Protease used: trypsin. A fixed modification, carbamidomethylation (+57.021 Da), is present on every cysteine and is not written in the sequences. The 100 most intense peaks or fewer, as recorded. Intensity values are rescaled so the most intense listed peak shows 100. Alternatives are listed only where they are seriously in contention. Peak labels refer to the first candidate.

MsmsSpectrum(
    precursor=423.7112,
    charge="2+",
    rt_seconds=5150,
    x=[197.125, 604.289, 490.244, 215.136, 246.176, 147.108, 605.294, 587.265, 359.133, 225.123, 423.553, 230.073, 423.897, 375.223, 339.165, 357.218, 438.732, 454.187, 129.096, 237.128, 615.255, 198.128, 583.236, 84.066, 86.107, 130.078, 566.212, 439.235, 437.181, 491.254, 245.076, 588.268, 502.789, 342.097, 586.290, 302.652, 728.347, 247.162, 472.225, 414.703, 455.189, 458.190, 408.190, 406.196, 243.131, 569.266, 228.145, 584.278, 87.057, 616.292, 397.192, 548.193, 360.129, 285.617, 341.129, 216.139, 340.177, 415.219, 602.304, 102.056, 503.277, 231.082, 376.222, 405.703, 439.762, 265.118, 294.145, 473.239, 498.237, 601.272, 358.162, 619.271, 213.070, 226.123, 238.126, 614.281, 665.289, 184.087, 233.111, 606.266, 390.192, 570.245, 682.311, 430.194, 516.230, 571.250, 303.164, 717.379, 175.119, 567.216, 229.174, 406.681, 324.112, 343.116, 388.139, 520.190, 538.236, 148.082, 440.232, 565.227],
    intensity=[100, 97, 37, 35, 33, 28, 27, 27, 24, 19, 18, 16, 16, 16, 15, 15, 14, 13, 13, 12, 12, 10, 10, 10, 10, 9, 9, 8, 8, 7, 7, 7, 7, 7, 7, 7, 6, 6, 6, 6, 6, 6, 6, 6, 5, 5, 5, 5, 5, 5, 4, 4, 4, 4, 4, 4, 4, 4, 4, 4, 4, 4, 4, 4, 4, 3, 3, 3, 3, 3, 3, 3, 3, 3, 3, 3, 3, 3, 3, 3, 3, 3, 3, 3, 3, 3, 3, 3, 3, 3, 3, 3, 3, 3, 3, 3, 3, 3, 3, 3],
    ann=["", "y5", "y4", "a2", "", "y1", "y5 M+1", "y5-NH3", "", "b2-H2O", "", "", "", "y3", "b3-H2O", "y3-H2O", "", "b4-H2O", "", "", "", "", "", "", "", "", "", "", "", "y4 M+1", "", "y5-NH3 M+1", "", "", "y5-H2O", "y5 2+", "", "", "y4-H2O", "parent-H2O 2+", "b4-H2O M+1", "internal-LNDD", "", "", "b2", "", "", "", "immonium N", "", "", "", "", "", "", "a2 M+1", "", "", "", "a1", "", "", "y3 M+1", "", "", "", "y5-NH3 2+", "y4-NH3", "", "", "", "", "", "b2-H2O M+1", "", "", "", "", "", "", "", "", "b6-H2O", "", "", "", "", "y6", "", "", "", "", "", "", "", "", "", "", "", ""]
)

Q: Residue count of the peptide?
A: It contains 7 residues.

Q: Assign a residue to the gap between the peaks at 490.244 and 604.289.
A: Difference 114.045, in line with asparagine (N) (residue mass 114.043).

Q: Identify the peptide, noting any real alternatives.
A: ELNDDLK
Certainty: 98%